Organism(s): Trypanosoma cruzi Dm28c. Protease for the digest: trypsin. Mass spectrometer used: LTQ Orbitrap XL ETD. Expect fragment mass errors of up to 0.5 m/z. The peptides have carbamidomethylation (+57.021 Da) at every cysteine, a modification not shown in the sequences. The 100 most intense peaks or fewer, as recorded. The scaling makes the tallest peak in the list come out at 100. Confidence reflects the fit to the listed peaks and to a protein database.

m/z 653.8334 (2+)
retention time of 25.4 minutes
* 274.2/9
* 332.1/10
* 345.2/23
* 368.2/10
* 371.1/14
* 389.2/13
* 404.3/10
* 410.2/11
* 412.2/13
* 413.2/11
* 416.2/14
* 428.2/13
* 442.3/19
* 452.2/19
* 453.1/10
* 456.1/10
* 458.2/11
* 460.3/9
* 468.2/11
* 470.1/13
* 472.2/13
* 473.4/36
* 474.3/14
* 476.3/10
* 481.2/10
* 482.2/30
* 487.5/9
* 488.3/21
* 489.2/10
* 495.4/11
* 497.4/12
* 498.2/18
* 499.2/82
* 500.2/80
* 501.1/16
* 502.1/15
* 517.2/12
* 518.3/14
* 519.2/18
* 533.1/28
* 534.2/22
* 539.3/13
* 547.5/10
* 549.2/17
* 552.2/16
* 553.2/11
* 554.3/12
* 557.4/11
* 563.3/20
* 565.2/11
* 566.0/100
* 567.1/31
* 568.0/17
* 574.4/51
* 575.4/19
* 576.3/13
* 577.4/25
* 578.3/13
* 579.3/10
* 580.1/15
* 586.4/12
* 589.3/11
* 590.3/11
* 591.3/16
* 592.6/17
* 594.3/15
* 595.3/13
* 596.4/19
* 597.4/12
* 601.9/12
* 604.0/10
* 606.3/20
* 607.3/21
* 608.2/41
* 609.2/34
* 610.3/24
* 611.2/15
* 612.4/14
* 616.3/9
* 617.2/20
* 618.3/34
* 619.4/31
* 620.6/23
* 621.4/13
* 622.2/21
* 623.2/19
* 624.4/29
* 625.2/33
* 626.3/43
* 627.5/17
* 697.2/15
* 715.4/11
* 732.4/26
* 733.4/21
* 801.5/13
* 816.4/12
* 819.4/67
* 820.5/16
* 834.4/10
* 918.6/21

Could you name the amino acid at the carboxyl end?
Arginine, i.e. R.

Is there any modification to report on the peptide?
Nope.

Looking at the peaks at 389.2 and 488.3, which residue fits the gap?
gap=99.1; residue=valine (V); residue mass=99.1

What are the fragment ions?
274.2: y2 +VR, 345.2: y3 +A, 416.2: y4 +A, 473.4: y5 +G, 574.4: y6 +T, 732.4: y8 +SA, 819.4: y9 +S, 918.6: y10 +V, 618.3: y13 2+ +STE, 389.2: b4, 488.3: b5 +V, 834.4: b9, 816.4: b9-H2O, 460.3: a5, 715.4: y8-NH3 or b8-H2O, 474.3: y5 13C, 820.5: y9 13C

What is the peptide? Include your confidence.
  ASTEVSSATGAAVR (99%)